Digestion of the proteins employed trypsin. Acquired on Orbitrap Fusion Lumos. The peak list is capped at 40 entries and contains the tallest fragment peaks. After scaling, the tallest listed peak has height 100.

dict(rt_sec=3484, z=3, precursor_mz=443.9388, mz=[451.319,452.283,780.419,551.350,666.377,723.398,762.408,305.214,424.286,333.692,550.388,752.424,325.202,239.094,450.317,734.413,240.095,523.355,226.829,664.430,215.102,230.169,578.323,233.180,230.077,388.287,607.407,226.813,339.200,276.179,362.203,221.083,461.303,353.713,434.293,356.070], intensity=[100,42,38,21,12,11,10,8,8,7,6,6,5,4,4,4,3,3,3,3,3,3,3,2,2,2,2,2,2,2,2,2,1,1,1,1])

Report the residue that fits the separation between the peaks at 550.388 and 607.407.
The separation is 57.019, consistent with glycine (G) at residue mass 57.021.

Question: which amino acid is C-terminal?
That is lysine (K).

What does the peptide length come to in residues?
7 residues in total.

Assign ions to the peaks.
451.319 = y1+ +K[TMTpro]; 550.388 = y2+ +V; 607.407 = y3+ +G; 664.430 = y4+ +G; 452.283 = b1+ +[TMTpro]-F; 551.350 = b2+ +V; 666.377 = b3+ +D; 723.398 = b4+ +G; 780.419 = b5+ +G; 434.293 = y1-NH3+; 762.408 = b5-H2O+; 424.286 = a1+; 523.355 = a2+; 752.424 = a5+; 215.102 = int(VD); 230.077 = int(DGG); 305.214 = cleaved tag

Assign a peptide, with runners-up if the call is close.
[TMTpro]-FVDGGVK[TMTpro] (prob. 99%)

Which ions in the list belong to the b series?
b1, b2, b3, b4 and b5.